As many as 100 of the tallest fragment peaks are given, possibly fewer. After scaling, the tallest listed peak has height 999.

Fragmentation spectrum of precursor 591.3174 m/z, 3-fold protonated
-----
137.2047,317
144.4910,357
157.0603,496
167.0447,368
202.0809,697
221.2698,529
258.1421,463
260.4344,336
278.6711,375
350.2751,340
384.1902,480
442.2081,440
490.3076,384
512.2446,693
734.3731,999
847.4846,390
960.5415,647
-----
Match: SNPSAQQVLLNMTIQK (0.90)
Mods: none
Chemical formula: C75H130N22O25S
Calculated monoisotopic mass: 1770.9298 Da
Share of listed intensity explained: 53%
Cleavages seen: 4 of 15
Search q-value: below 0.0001
Protein: Foldase protein PrsA (prsA, Q97R51)
Location: 49-64
Neutral mass: 1770.930 Da
Residues the ladder does not order: S1-N2, P3-V8, N11-K16
Fragment matches: y6 (734.3731) | b2 (202.0809) | PSAQQ internal (512.2446) | y8 (960.5415) | PSAQ internal (384.1902) | y2-NH3 (258.1421) | y7 (847.4846)

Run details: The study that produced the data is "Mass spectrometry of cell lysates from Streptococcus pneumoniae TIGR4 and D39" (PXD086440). The study's record names Streptococcus pneumoniae TIGR4 and Streptococcus pneumoniae D39. The sample: strain: TIGR4; genotype: wild type; material: cell lysate; extract: size-exclusion fractions 4-5, >10 kDa, SDS-PAGE band. The protease here was trypsin. Measured on Q Exactive HF.